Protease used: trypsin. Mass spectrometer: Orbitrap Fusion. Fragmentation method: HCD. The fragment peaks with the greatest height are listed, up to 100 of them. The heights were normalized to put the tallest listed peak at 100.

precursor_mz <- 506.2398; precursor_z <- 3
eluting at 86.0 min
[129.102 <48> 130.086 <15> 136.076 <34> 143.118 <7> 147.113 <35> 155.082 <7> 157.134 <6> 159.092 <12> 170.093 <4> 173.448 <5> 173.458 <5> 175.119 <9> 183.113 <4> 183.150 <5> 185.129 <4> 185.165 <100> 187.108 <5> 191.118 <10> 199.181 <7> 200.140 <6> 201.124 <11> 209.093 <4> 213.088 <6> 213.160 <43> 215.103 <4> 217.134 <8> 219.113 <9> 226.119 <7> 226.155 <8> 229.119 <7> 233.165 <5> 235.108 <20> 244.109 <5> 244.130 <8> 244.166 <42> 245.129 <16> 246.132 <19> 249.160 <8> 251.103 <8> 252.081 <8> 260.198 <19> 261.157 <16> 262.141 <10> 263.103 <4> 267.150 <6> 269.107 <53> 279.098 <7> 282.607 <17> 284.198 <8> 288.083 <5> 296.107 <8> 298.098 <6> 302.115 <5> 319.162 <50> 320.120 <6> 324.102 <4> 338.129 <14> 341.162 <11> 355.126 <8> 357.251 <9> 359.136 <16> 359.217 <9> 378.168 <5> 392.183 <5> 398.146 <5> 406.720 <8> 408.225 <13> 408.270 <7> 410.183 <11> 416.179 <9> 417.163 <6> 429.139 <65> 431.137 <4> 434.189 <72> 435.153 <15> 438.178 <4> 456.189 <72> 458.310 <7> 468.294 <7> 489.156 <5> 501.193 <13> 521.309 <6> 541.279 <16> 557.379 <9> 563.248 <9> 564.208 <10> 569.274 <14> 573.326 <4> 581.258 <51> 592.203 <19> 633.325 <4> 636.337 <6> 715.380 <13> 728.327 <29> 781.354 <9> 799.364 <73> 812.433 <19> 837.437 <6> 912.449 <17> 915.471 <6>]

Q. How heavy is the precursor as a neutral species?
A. The value is 1515.698 Da, the product of (m/z − 1.00728) and 3.

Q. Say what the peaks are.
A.
mz,ion
147.113,y1
244.166,y2
357.251,y3
715.380,y6
812.433,y7
406.720,y7^2
269.107,b2
429.139,b3
592.203,b4
129.102,y1-18
130.086,y1-17
226.155,y2-18
564.208,a4
341.162,internal PGW
359.136,internal GWD
456.189,internal PGWD
569.274,internal PGWDI
136.076,imm(Y)
159.092,imm(W)

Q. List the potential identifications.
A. MHC(cam)YIPGWDIPK
ID confidence: firm

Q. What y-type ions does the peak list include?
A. y1, y2, y3, y6 and y7.

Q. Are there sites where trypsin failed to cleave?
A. None were missed.

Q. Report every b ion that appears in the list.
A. b2, b3 and b4.

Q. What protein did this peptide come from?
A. Uncharacterized protein (HMPREF0397_1326, D5RDP1), residues 349 to 360.